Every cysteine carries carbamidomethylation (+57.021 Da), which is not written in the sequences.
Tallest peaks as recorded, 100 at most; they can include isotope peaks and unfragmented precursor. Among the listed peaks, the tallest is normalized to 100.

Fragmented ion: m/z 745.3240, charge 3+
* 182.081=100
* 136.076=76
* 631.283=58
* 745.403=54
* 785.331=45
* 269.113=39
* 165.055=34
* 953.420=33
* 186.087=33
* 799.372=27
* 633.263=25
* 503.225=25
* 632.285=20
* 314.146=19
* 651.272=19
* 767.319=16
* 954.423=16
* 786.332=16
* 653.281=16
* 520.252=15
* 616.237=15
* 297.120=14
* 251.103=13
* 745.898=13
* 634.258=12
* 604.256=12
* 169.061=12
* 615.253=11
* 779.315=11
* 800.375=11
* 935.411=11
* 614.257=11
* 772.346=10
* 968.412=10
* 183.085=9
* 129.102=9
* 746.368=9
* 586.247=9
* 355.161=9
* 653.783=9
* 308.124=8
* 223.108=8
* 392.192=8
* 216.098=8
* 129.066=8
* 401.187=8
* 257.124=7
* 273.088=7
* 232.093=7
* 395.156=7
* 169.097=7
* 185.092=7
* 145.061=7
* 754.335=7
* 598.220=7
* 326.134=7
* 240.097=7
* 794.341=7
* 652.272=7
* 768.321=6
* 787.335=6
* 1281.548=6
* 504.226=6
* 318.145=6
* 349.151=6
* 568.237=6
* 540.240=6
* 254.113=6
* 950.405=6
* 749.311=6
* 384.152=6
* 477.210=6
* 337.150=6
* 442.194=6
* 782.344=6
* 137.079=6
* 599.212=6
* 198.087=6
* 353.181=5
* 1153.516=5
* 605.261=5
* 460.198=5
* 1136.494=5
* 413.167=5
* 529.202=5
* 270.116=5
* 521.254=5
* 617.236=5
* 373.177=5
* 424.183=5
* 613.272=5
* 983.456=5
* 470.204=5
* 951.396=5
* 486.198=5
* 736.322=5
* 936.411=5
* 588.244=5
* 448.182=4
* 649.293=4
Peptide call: GQQSSYPGYGQQPAPSSTSGSY (confidence 0.99)
Modified residues: none; Calculated mass: 2232.9560 Da; Mass error: -2.6 ppm; Explained intensity: 61%; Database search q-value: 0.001; From protein: RNA-binding protein FUS (FUS, P35637); Organism: Homo sapiens; Observed mass: 2232.950 Da; Residues the ladder does not order: G1-Q2, S4-Y6, P7-Y9, G10-Q12, P13-A14, P15-T18
Peak labels: 136.076 imm Y; 137.079 imm Y iso1; 145.061 int. SG; 169.061 b2-NH3; 169.097 int. PA; 182.081 y1; 183.085 y1 iso1; 185.092 int. PS; 186.087 b2; 198.087 int. QS-H2O; 216.098 int. QS; 232.093 int. SGS; 251.103 y2-H2O; 257.124 int. QQ; 269.113 y2; 270.116 y2 iso1; 297.120 b3-NH3; 308.124 y3-H2O; 314.146 b3; 318.145 int. YPG; 326.134 y3; 349.151 int. YGQ; 353.181 int. PAPS; 384.152 b4-NH3; 395.156 y4-H2O; 413.167 y4; 470.204 b5-H2O; 477.210 int. YGQQ; 503.225 int. PGYGQ; 504.226 int. PGYGQ iso1; 631.283 int. PGYGQQ; 632.285 int. PGYGQQ iso1; 633.263 b6-H2O; 651.272 b6; 652.272 b6 iso1; 767.319 y8-H2O; 768.321 y8-H2O iso1; 785.331 y8; 786.332 y8 iso1; 787.335 y8 iso2; 935.411 y10-H2O; 936.411 y10-H2O iso1; 950.405 b9-H2O; 953.420 y10; 954.423 y10 iso1; 968.412 b9; 1281.548 b12

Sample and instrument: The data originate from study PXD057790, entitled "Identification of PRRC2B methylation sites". Taxonomy: Homo sapiens. Recorded for this sample: strain: HEK 293T; extract: chymotrypsin digest. The proteins were cleaved with chymotrypsin. The mass spectrometer used was Q Exactive, with HCD as the fragmentation method.